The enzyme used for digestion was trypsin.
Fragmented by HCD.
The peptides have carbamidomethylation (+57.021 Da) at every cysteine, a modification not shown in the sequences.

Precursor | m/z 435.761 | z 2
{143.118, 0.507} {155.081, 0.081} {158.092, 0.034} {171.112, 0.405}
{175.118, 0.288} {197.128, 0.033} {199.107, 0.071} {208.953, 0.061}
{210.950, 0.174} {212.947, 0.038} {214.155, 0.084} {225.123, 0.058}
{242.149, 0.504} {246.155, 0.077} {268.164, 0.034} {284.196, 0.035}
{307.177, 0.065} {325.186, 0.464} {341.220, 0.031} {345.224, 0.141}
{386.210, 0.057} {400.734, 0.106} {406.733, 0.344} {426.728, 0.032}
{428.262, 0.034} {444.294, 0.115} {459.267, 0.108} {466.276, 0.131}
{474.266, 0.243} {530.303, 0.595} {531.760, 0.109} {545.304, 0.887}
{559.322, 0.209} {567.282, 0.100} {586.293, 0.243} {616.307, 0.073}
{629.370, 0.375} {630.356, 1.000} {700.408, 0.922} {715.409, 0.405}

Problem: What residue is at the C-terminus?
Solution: That is arginine (R).

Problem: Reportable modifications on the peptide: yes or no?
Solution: Reportable modification: yes; acetylation on the N-terminus.

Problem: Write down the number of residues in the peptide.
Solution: A total of 8 residues.

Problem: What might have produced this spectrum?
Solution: [Acetyl]-KAVANAVR
Match confidence: very strong, 98%

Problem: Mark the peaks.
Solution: a1 at 143.118, y1-NH3 at 158.092, b1 at 171.112, y1 at 175.118, a2 at 214.155, b2-NH3 at 225.123, b2 at 242.149, b3 at 341.220, y3 at 345.224, y4 at 459.267, y5 at 530.303, y6 at 629.370, y7 at 700.408

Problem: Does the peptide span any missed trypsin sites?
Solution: No cut occurred after K1, so the count is 1.

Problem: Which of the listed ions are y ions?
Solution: y1, y3, y4, y5, y6 and y7.

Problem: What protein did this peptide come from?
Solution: Putative transmembrane protein 183BP (TMEM183BP, Q1AE95), residues 57 to 64.

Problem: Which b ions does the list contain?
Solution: b1, b2 and b3.